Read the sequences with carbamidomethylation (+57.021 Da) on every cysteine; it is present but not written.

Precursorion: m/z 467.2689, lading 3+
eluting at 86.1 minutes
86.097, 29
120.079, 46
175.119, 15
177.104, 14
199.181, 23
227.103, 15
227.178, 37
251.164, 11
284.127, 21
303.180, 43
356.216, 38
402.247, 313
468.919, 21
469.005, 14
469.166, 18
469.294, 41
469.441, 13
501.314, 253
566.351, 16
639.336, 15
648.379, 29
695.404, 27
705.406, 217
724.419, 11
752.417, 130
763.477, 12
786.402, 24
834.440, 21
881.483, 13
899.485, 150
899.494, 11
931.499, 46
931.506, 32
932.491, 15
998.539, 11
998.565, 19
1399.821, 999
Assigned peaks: {"y1 +R": 175.119, "y2 +Q": 303.180, "y3 +V": 402.247, "y4 +V": 501.314, "y4++": 251.164, "y5 +F": 648.379, "y6 +G": 705.406, "y7 +E": 834.440, "y8 +P": 931.499, "b2 +LL": 227.178, "b3 +E": 356.216, "b4 +I": 469.294, "b5 +P": 566.351, "b6 +E": 695.404, "b7 +G": 752.417, "b8 +F": 899.485, "b9 +V": 998.565, "b8-H2O": 881.483, "a2": 199.181, "a7": 724.419, "int. PE": 227.103, "imm(L/I)": 86.097, "imm(F)": 120.079}
Candidate: LLEIPEGFVVQR [about even, 50%]; alternatively LLELPEGFVVQR [about even, 50%]
Leucine and isoleucine cannot be told apart here.
Neutral mass: 1398.785 Da

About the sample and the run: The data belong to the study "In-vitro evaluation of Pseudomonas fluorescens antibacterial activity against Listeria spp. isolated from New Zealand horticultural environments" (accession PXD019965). Source species: Pseudomonas fluorescens. Peptides were generated by digestion with trypsin. MS/MS acquired on TripleTOF 6600.